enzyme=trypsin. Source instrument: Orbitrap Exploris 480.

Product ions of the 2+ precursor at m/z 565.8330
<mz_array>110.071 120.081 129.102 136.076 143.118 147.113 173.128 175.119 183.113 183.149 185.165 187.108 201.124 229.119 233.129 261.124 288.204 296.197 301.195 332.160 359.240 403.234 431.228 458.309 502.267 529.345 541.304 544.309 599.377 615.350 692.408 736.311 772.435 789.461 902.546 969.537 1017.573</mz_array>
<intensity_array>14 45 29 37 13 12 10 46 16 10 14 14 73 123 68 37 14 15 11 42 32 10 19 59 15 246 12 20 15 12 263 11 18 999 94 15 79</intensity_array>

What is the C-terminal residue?
Arginine [R].

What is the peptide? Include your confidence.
{"LDLPYAVALR": "99%"}

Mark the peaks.
136.076: imm(Y); 175.119: y1; 201.124: a2; 229.119: b2; 233.129: internal-PY-CO; 261.124: internal-PY; 288.204: y2; 332.160: internal-PYA; 359.240: y3; 431.228: internal-PYAV; 458.309: y4; 502.267: internal-PYAVA; 529.345: y5; 615.350: internal-PYAVAL; 692.408: y6; 789.461: y7; 902.546: y8; 1017.573: y9